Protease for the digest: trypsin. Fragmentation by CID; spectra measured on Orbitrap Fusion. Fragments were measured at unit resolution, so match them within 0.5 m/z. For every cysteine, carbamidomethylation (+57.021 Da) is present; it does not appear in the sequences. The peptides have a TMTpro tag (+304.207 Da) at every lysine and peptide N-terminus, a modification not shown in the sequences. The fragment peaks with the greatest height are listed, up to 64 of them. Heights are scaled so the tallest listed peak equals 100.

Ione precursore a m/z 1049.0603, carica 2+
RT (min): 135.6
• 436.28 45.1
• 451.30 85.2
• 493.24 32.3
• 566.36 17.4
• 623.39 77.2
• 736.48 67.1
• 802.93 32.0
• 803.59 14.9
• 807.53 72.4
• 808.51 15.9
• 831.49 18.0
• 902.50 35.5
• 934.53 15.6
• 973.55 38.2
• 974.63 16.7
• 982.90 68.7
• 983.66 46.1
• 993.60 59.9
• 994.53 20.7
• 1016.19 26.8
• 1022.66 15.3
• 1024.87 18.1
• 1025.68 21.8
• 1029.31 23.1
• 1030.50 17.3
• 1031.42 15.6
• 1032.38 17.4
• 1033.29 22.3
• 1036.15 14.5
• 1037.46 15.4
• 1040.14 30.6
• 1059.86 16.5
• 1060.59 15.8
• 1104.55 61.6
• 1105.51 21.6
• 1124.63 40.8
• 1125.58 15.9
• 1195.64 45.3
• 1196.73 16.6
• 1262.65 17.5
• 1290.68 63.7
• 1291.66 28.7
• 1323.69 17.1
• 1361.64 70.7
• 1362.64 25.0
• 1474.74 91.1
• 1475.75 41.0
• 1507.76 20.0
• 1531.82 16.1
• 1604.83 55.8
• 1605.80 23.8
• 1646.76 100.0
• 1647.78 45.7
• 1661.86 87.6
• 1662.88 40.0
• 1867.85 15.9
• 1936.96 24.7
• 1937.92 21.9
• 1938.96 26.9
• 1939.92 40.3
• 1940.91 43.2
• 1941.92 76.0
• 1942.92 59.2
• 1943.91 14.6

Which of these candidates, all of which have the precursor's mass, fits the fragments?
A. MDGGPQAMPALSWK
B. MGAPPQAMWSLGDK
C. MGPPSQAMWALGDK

MGPPSQAMWALGDK, option C.

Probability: 99%
Fragment ions: 436.28 [b1], 451.30 [y1], 493.24 [b2], 566.36 [y2], 623.39 [y3], 736.48 [y4], 802.93 [y12^2+], 807.53 [y5], 808.51 [y5 13C], 831.49 [y13^2+], 902.50 [b6], 973.55 [b7], 974.63 [b7 13C], 993.60 [y6], 994.53 [y6 13C], 1040.14 [p-H2O^2+], 1104.55 [b8], 1105.51 [b8 13C], 1124.63 [y7], 1125.58 [y7 13C], 1195.64 [y8], 1196.73 [y8 13C], 1262.65 [a9], 1290.68 [b9], 1291.66 [b9 13C], 1323.69 [y9], 1361.64 [b10], 1362.64 [b10 13C], 1474.74 [b11], 1475.75 [b11 13C], 1507.76 [y11], 1531.82 [b12], 1604.83 [y12], 1605.80 [y12 13C], 1646.76 [b13], 1647.78 [b13 13C], 1661.86 [y13], 1662.88 [y13 13C]